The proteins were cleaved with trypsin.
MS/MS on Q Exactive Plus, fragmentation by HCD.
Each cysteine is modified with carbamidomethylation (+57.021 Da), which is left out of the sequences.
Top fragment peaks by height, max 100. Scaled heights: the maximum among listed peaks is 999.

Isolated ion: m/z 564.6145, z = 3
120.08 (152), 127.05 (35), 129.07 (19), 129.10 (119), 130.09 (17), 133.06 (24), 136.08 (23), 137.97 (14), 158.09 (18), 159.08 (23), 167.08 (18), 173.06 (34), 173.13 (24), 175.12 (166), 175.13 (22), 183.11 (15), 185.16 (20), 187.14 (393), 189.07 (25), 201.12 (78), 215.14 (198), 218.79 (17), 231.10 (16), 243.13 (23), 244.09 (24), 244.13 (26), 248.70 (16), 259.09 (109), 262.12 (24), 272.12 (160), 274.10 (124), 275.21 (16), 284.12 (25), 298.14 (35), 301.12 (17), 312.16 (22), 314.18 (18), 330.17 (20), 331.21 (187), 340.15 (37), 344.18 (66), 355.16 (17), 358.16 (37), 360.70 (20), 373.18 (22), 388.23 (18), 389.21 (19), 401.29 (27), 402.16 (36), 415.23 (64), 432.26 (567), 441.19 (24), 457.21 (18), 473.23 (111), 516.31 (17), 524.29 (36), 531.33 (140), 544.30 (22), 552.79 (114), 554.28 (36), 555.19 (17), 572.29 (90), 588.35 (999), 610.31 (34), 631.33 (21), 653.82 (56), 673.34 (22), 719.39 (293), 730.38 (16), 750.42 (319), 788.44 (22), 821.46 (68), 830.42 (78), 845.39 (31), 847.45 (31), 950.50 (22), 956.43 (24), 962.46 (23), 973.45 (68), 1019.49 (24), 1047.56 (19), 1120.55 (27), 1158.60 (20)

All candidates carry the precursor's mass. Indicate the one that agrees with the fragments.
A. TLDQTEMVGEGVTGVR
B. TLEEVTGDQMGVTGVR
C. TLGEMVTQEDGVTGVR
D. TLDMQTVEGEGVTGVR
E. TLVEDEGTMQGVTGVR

TLEEVTGDQMGVTGVR, choice B. A count of matched b and y ions gives 7 for A, 17 for B, 6 for C, 7 for D and 8 for E.

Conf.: near certain, 99%
Ions assigned:
m/z 158.09: y1-NH3+
m/z 159.08: TG internal
m/z 173.06: GD internal
m/z 173.13: VT-CO internal
m/z 175.12: y1+
m/z 183.11: VT-H2O internal
m/z 187.14: a2+
m/z 189.07: MG internal
m/z 201.12: VT internal
m/z 215.14: b2+
m/z 231.10: EE-CO internal
m/z 243.13: LE internal
m/z 244.09: DQ internal
m/z 259.09: EE internal
m/z 274.10: TGD internal
m/z 301.12: GDQ internal
m/z 314.18: y3-NH3+
m/z 331.21: y3+
m/z 340.15: EEV-H2O internal
m/z 344.18: b3+
m/z 358.16: EEV internal
m/z 402.16: TGDQ internal
m/z 415.23: y4-NH3+
m/z 432.26: y4+
m/z 473.23: b4+
m/z 531.33: y5+
m/z 544.30: a5+
m/z 554.28: b5-H2O+
m/z 572.29: b5+
m/z 588.35: y6+
m/z 610.31: y12++
m/z 673.34: b6+
m/z 719.39: y7+
m/z 830.42: y8-NH3+
m/z 845.39: b8+
m/z 847.45: y8+
m/z 956.43: b9-NH3+
m/z 973.45: b9+
m/z 1019.49: y10+
m/z 1120.55: y11+